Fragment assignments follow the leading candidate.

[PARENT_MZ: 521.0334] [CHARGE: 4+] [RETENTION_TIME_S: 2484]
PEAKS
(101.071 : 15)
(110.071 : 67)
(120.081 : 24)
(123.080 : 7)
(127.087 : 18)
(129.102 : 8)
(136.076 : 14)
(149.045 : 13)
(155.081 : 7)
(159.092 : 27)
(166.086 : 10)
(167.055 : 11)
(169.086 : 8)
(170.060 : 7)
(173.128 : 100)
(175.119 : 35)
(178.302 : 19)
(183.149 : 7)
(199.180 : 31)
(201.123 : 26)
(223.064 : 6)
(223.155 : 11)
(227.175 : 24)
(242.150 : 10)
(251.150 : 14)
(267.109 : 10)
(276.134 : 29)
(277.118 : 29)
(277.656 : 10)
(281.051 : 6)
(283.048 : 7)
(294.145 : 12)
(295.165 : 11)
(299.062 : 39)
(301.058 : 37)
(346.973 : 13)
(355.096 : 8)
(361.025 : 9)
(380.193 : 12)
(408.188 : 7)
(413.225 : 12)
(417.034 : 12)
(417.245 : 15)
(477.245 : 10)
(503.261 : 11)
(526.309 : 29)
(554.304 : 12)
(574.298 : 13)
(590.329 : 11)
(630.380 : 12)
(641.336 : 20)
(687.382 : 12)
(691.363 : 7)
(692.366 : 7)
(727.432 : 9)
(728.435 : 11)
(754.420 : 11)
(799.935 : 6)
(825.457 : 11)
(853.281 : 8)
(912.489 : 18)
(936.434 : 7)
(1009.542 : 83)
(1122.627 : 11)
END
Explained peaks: 173.128 [a2], 1009.542 [y9], 110.071 [immonium H], 175.119 [y1], 526.309 [y4], 201.123 [b2], 641.336 [y5], 912.489 [y8], 574.298 [internal PPLEH], 687.382 [internal PPLEHL], 413.225 [y3], 380.193 [internal LEH], 825.457 [y7], 754.420 [y6], 590.329 [internal PLEHL], 1122.627 [y10], 477.245 [internal PLEH], 242.150 [internal LAG], 799.935 [y14^2]
Leading candidate: SLAGGPPLEHLPSALDLHTR (99%)
Calculated mass: 2080.1065 Da
Share of listed intensity explained: 44%
Backbone bonds with an ion: 11 of 19
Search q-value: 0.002
Source protein: Chitin-binding type-4 domain-containing protein (O3P69_002488, A0AAW0UNA1)
Protein positions: 203-222
Organism: Scylla paramamosain
Order taken from the database: S1-L2, A3-P6, P7-H10, H18-T19

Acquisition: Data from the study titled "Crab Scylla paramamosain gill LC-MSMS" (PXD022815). This one is from Scylla paramamosain. Enzyme: trypsin. For these measurements the instrument was Orbitrap Fusion Lumos and fragmentation was done by HCD.